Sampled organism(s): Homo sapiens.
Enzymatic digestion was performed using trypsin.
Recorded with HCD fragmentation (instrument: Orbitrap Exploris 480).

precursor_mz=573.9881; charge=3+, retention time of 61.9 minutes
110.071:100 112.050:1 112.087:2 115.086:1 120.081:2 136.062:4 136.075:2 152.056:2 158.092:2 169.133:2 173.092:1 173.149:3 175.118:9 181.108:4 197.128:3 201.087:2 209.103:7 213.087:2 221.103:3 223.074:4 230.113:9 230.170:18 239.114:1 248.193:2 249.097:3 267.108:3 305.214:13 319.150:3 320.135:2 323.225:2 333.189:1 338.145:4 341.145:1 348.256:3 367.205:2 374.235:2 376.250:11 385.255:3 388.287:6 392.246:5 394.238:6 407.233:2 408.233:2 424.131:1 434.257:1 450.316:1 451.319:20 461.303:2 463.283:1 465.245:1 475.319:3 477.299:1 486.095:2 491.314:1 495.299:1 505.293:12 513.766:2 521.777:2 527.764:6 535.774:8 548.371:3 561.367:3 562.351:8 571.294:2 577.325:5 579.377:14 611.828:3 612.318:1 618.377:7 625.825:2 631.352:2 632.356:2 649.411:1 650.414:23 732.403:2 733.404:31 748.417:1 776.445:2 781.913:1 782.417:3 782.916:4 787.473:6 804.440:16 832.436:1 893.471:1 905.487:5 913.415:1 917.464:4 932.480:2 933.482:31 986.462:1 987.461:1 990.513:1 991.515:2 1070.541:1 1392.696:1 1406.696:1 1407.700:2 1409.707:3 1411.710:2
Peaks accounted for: 110.071 = immonium H, 933.482 = b6, 733.404 = b4, 650.414 = y3, 451.319 = y1, 804.440 = b5, 579.377 = y2, 305.214 = whole tag, 505.293 = b2, 376.250 = b1, 562.351 = y2-NH3, 535.774 = b7 2+, 618.377 = b3, 209.103 = internal HA, 787.473 = y4, 394.238 = y4 2+, 905.487 = a6, 338.145 = internal AEH, 181.108 = internal HA-CO, 348.256 = a1, 561.367 = y2-H2O, 267.108 = internal EH, 249.097 = internal EH-H2O, 571.294 = b8 2+, 201.087 = internal AE, 320.135 = internal AEH-H2O, 776.445 = a5, 239.114 = internal EH-CO, 1070.541 = b7, 173.092 = internal AE-CO, 477.299 = a2
Likeliest peptide: [TMTpro]-AELDAEHAQK[TMTpro] (99%)
PTMs: a TMTpro tag on the N-terminus and a TMTpro tag on K10; Molecular formula: C62[13C]14H124N16[15N]4O24; Theoretical neutral mass: 1718.9448 Da; Intensity explained: 66%; Bonds covered: 9 of 9; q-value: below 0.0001; Protein: Dysbindin (DTNBP1, Q96EV8); Species: Homo sapiens; Residues the ladder does not order: none